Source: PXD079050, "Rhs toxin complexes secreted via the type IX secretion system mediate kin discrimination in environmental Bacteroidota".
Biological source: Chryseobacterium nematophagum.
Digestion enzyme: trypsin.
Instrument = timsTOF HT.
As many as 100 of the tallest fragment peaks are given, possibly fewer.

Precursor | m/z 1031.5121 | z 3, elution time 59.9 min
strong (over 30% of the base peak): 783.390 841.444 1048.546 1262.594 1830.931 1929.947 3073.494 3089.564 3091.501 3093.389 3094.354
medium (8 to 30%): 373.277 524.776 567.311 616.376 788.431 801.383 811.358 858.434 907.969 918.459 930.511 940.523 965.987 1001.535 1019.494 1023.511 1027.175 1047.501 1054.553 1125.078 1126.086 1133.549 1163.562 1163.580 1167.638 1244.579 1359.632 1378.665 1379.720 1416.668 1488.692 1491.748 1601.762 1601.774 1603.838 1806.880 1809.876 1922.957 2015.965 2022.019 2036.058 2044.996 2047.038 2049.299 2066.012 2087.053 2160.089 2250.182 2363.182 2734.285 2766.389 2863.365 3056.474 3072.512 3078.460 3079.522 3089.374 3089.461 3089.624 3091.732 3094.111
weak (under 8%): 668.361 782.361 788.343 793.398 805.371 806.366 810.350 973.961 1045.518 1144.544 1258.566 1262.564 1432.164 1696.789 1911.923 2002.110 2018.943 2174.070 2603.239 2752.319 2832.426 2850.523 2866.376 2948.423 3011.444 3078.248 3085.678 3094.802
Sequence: VIEFNSDLESQPELLNTDPYGDGWIIK 99%
Modifications: none; Elemental formula: C140H210N32O47; Calculated monoisotopic mass: 3091.5026 Da; Precursor mass error: +3.8 ppm; Explained intensity: 34%; Cleavages seen: 13 of 26; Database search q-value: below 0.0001; Protein match: Glycine cleavage system H protein (gcvH, A0A3M7LE55); Protein's organism: Chryseobacterium nematophagum
Fragment ions:
- 373.277: y3
- 616.376: y5
- 788.431: y7
- 1048.546: y9
- 524.776: y9++
- 1163.580: y10
- 1378.665: y12
- 1491.748: y13
- 1830.931: y16
- 1023.511: y18++
- 805.371: b7
- 918.459: b8
- 1047.501: b9
- 1262.594: b11
- 1359.632: b12
- 1488.692: b13
- 1601.774: b14
- 1929.947: b17
- 858.434: y15-H2O++
- 2734.285: y24-NH3
- 2863.365: y25-NH3
- 1432.164: y25-NH3++
- 788.343: b7-NH3
- 1244.579: b11-H2O
- 1911.923: b17-H2O
- 567.311: int. PELLN
- 668.361: int. PELLNT